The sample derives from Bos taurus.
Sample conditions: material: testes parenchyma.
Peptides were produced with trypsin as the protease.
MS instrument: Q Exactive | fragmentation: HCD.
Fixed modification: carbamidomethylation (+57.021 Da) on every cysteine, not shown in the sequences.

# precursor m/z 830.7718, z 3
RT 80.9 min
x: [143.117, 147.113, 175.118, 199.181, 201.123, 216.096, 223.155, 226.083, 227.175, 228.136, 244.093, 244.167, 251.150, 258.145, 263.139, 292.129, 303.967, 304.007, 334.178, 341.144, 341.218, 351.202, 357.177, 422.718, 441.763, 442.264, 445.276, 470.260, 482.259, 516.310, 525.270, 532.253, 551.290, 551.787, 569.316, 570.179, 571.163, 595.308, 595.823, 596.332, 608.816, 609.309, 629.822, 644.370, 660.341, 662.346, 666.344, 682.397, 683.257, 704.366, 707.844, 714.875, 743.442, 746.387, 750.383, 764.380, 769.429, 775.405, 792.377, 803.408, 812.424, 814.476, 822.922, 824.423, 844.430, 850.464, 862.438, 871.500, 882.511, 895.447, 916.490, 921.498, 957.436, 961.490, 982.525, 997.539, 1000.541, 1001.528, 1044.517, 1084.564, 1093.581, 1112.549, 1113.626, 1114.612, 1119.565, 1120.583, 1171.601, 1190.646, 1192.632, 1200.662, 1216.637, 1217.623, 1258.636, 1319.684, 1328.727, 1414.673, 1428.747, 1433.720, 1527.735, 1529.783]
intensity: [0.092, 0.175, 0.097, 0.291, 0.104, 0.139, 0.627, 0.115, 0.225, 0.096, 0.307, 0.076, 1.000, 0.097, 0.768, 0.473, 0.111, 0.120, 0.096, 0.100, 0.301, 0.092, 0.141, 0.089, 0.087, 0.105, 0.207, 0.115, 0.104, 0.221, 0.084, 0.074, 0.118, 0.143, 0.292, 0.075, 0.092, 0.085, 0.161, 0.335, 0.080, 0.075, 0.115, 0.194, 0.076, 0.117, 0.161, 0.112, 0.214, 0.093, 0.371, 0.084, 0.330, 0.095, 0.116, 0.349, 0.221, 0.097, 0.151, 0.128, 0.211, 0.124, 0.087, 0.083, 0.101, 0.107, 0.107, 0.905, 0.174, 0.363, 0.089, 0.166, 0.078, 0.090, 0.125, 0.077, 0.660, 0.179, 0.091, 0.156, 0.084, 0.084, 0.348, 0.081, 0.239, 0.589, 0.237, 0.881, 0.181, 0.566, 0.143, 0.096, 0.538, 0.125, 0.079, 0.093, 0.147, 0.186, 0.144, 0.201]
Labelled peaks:
y(1): 175.118
y(5): 569.316
y(6): 682.397
y(7): 769.429
y(8): 882.511
y(8)++: 441.763
y(9): 997.539
y(10): 1084.564
y(11): 1171.601
y(12): 1258.636
y(12)++: 629.822
y(14): 1428.747
y(14)++: 714.875
y(15): 1529.783
y(22)++: 1120.583
b(2): 251.150
b(6): 704.366
b(7): 775.405
b(8): 862.438
b(11): 1119.565
b(13): 1319.684
b(13)++: 660.341
b(19)++: 961.490
b(8)-H2O: 844.430
b(8)-H2O++: 422.718
b(11)-H2O++: 551.290
b(11)-NH3++: 551.787
a(2): 223.155
ASV internal: 258.145
PDQ internal: 341.144
DQL internal: 357.177
First choice: HLPDQLASVTGISSSDLSLGHVTR 0.99
Modified residues: none
Calculated monoisotopic mass: 2489.2874 Da
Backbone bonds with an ion: 16 of 23
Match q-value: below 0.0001
Neutral mass: 2489.294 Da
Order not shown by the fragments: H1-L2, P3-L6, G20-T23